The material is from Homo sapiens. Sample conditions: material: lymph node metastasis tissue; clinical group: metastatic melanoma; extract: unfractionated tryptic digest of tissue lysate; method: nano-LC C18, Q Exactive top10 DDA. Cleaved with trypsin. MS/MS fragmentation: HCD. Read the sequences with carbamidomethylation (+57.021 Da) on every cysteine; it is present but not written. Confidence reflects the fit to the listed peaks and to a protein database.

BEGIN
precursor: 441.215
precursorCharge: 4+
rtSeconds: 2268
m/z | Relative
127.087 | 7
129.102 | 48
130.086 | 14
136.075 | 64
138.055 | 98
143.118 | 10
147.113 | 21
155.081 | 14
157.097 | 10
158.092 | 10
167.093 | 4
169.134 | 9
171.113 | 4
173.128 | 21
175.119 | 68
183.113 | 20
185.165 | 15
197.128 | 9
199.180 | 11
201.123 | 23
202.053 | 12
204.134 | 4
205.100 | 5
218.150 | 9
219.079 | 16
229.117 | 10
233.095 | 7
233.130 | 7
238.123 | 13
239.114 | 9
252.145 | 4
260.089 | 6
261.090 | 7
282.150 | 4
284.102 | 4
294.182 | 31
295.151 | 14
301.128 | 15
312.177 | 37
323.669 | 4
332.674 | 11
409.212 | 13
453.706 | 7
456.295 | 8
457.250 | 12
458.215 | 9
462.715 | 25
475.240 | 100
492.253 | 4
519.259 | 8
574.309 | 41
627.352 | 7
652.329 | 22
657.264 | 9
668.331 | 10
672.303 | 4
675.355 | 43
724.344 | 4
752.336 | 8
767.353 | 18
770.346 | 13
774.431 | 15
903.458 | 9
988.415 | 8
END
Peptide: AM[+15.9949]LGTHTMEVTVYHR - confident, 98%
Elemental formula: C75H120N22O23S2
Calculated mass: 1760.8338 Da
Intensity explained: 53%
Cleavages seen: 8 of 14
From protein: Melanocyte protein PMEL (PMEL, P40967)
Position in protein: 177-191
Protein's organism: Homo sapiens
Residues the ladder does not order: A1-M2, L3-M8
Peak assignments:
m/z 136.075: Y immonium
m/z 143.118: internal LG-CO
m/z 155.081: b_2-CH4SO
m/z 158.092: y_1-NH3
m/z 171.113: internal LG
m/z 173.128: internal VT-CO
m/z 175.119: y_1
m/z 183.113: internal VT-H2O
m/z 201.123: internal VT
m/z 205.100: internal TM-CO
m/z 219.079: b_2
m/z 229.117: internal EV
m/z 233.095: internal TM
m/z 238.123: y_3++
m/z 239.114: internal TH
m/z 261.090: internal ME
m/z 295.151: y_2-NH3
m/z 301.128: internal YH
m/z 312.177: y_2
m/z 458.215: y_3-NH3
m/z 475.240: y_3
m/z 574.309: y_4
m/z 675.355: y_5
m/z 774.431: y_6
m/z 903.458: y_7
m/z 988.415: b_9